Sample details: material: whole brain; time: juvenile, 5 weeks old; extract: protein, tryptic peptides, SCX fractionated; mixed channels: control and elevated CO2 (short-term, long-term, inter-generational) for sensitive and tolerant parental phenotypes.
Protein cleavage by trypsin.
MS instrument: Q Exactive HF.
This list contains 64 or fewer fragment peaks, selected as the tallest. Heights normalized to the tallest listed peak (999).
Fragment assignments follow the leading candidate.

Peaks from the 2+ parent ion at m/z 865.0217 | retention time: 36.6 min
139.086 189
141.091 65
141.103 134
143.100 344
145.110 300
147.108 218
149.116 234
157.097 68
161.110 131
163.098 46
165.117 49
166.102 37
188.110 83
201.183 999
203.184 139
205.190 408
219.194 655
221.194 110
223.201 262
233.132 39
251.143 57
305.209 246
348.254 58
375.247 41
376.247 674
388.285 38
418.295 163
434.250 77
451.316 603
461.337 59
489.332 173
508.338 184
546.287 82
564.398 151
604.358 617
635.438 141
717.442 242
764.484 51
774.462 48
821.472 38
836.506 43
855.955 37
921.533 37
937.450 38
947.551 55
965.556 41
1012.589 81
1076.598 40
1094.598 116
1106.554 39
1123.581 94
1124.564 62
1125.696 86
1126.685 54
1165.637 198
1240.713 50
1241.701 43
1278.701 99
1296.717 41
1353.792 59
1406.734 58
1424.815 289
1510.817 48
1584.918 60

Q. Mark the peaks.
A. {"intact tag": 305.21, "a1": 348.25, "b1": 376.25, "y1": 451.32, "a2": 461.34, "b2": 489.33, "y2": 564.40, "b3": 604.36, "y3": 635.44, "b4": 717.44, "y4": 764.48, "b6-H2O": 947.55, "b6": 965.56, "y6": 1012.59, "b7-H2O": 1076.60, "b7": 1094.60, "b8": 1165.64, "y8": 1240.71, "b9": 1278.70, "y9": 1353.79}

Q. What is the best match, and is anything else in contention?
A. (+304.21)-ALDLFTEAIK(+304.21), probability 99%

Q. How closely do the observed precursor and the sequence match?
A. By calculation the m/z is 865.0214, which means an error of +0.3 ppm.

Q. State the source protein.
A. ST13 Hsp70 interacting protein (A0A3Q1F3R8), residues 136 to 145.

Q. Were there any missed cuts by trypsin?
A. It has none.